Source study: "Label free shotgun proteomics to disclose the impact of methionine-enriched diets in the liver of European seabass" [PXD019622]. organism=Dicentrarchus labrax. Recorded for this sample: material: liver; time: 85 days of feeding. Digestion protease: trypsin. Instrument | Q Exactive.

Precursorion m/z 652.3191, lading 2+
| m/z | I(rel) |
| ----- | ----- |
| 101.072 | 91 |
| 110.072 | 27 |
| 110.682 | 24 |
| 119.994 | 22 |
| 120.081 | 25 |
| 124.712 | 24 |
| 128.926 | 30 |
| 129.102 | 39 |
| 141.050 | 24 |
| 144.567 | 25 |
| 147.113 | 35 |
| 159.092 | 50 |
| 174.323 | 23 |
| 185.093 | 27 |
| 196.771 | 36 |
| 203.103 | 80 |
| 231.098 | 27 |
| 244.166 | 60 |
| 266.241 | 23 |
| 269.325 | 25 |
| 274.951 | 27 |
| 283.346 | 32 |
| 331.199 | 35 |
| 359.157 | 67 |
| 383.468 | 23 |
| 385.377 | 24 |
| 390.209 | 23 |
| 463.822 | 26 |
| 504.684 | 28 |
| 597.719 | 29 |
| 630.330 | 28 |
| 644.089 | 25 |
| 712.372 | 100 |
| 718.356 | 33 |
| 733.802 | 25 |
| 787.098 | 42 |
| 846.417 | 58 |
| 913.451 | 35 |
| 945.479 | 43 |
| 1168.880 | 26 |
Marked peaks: 147.113 is y1, 244.166 is y2, 331.199 is y3, 718.356 is y6, 846.417 is y7, 945.479 is y8, 231.098 is b2, 359.157 is b3, 129.102 is y1-H2O, 203.103 is a2, 101.072 is Imm-Q
Best match: TEQVQNC[Carbamidomethyl]LSPK (0.99)
Elemental formula: C53H90N16O20S
Bonds covered: 7 of 10
Observed mass: 1302.624 Da
Residues the ladder does not order: T1-E2, N6-L8